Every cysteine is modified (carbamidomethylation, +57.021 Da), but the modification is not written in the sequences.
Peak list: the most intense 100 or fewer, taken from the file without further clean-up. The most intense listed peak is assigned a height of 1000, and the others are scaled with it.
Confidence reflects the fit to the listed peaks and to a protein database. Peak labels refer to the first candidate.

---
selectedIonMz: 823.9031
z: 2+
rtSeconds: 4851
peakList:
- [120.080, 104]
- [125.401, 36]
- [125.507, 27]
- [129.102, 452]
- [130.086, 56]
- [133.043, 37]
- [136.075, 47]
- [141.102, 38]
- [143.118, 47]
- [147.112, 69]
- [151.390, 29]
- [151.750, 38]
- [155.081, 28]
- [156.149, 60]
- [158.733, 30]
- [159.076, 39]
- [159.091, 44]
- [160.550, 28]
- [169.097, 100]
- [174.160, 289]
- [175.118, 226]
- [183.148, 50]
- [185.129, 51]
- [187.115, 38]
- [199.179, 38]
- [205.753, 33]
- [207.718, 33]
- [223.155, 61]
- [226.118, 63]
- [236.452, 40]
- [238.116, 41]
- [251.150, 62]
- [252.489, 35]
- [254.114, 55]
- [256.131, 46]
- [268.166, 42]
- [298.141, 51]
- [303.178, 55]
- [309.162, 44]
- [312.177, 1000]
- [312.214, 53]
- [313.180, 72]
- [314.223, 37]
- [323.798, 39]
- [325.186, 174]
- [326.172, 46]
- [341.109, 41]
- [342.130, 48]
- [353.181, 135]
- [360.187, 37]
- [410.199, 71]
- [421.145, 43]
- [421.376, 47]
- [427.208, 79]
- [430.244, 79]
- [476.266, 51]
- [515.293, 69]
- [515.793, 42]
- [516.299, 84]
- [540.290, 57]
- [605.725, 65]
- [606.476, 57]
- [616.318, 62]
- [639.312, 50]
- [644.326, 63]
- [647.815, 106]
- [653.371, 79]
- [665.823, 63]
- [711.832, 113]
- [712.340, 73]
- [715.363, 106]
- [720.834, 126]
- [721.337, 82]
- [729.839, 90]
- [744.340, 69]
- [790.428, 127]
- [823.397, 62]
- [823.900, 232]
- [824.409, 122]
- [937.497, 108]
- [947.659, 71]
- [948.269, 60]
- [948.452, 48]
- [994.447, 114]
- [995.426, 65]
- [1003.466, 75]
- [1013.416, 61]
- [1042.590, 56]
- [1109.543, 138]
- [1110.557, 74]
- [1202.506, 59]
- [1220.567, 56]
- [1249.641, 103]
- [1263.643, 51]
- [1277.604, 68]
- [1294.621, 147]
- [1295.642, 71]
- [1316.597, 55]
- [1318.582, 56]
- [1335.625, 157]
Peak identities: y1 +R 175.118; y2 +H 312.177; y3 +D 427.208; y4 +L 540.290; y5 +L 653.371; y6 +H 790.428; y7 +F 937.497; y9 +GD 1109.543; y11 +GQ 1294.621; y11++ 647.815; b3 +[Gln->pyro-Glu]-QAA 254.114; b4 +V 353.181; b5 +G 410.199; b13 1335.625; y10-NH3 1220.567; y11-NH3 1277.604; a2 155.081; a3 226.118; a4 325.186; prec++ 823.900; imm(F) 120.080; y2 isotope 313.180; prec++ isotope 824.409
Peptide: [Gln->pyro-Glu]-QAAVGQGDFHLLDHR
Certainty: 99%
Other possibilities: none
Molecular formula: C72H107N23O22 | Calculated mass: 1645.7961 Da | Matched intensity: 41% | Bonds covered: 11 of 14 | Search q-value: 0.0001 | Protein: Protein SCO2 homolog, mitochondrial (SCO2, O43819) | Residues: 96-110 | Species: Homo sapiens | Observed mass: 1645.792 Da | Residues the ladder does not order: Q1-A3, G7-D8

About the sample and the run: The sample was taken from Homo sapiens. Experimental condition: strain: HEK 293 Jump In T-REx; material: cells; genotype: overexpression of strep-HA-tagged SLC15A3; treatment: doxycycline induction; dose: 1 µg/mL doxycycline; time: 24 h induction; medium: high-glucose DMEM with 10% FBS; extract: StrepTactin affinity purification. Protease: trypsin. Setup: Q Exactive, HCD.